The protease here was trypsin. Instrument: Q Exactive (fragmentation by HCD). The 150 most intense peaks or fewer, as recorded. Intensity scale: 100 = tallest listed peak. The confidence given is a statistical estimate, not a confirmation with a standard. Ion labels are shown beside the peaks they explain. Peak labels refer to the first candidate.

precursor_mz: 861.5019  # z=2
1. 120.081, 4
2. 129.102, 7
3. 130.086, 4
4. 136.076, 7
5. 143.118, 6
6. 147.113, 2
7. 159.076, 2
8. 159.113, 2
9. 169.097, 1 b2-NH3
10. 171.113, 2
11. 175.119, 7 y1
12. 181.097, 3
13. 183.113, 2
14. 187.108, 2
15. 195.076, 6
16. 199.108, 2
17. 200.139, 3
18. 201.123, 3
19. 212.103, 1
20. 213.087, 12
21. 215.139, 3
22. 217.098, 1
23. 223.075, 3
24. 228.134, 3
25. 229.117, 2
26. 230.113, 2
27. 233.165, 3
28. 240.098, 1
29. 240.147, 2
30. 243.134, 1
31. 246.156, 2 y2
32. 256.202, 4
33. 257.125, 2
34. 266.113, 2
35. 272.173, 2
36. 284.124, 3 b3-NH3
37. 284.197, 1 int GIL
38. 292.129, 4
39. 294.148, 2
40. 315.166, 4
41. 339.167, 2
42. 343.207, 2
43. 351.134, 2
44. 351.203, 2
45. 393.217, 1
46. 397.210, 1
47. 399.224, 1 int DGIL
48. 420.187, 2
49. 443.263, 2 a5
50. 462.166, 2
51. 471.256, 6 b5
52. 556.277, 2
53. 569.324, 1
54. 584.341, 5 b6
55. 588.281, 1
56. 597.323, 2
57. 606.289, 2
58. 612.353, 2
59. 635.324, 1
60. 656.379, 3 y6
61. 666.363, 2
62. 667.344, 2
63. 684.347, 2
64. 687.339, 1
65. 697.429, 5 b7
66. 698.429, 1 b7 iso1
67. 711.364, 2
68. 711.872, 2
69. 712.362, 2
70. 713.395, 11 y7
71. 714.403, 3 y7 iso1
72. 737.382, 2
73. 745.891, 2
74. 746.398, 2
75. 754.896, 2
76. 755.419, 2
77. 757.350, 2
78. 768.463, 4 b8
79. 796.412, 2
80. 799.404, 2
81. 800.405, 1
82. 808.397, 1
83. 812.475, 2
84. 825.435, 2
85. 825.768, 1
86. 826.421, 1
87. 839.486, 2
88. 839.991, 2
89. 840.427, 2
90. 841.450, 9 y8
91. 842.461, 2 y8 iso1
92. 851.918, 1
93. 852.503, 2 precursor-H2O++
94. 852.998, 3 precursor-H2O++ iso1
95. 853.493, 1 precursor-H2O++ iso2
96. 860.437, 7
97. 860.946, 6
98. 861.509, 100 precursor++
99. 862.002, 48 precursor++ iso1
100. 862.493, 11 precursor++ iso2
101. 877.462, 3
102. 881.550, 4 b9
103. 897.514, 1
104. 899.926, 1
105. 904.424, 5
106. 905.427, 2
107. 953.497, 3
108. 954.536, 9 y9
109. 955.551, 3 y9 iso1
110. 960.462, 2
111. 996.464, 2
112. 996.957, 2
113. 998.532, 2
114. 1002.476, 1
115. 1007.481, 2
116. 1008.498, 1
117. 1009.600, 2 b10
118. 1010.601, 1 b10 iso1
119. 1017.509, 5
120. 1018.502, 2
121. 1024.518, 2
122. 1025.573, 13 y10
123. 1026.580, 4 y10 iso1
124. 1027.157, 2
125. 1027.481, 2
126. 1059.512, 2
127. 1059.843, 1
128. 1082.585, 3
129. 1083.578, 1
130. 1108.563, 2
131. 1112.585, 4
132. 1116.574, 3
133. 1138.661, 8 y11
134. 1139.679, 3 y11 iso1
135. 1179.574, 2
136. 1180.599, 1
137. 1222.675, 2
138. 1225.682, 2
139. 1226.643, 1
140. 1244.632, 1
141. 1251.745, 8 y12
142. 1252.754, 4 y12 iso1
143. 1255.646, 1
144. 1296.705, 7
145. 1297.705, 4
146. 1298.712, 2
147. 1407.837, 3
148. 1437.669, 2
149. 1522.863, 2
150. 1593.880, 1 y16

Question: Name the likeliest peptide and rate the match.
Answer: {"KGDGILLALQGPEALAR": 0.99}

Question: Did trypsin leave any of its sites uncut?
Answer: Missed sites: 1, after K1.